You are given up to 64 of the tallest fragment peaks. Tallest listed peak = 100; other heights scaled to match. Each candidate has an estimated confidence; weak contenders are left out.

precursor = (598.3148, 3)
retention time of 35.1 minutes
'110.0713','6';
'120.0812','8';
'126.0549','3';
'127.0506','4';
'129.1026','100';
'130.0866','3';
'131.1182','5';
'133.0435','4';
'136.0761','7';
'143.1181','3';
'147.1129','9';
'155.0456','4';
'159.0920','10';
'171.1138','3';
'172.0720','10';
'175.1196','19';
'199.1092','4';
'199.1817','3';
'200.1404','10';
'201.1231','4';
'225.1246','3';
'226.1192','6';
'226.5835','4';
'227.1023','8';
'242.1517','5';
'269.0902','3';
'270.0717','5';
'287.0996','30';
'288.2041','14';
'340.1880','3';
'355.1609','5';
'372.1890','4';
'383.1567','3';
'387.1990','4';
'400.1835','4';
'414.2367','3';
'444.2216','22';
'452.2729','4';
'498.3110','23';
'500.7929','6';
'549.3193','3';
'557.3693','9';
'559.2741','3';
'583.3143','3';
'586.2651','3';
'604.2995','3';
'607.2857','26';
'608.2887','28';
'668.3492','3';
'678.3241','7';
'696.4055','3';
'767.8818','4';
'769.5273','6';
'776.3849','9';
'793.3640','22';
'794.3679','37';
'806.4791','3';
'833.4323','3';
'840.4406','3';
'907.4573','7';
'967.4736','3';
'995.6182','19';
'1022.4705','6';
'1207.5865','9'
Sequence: IKTDKPFGIN[+0.9840]GSMDLR, firm, 98%
Modified residues: deamidation on N10
Theoretical neutral mass: 1791.9189 Da
Explained intensity: 18%
Bonds covered: 8 of 15
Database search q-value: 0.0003
Measured neutral mass: 1791.923 Da
Order not fixed by the main ion series: T3-D4, P6-I9, G11-D14
Ion assignments: {"y1": 175.1196, "y2": 288.2041, "y6": 678.3241, "y7": 793.3640, "y11": 1207.5865, "y11^2+": 604.2995, "y12^2+": 668.3492, "y14^2+": 776.3849, "y15^2+": 840.4406, "b9^2+": 500.7929, "y14-NH3^2+": 767.8818, "imm(F)": 120.0812}

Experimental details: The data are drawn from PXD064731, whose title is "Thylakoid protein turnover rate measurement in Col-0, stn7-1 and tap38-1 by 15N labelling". Source organism: Arabidopsis thaliana. The sample: strain: Col-0; genotype: wild type; treatment: 15N metabolic labelling. Digestion was done with trypsin. Fragmentation: HCD; instrument: Orbitrap Exploris 240.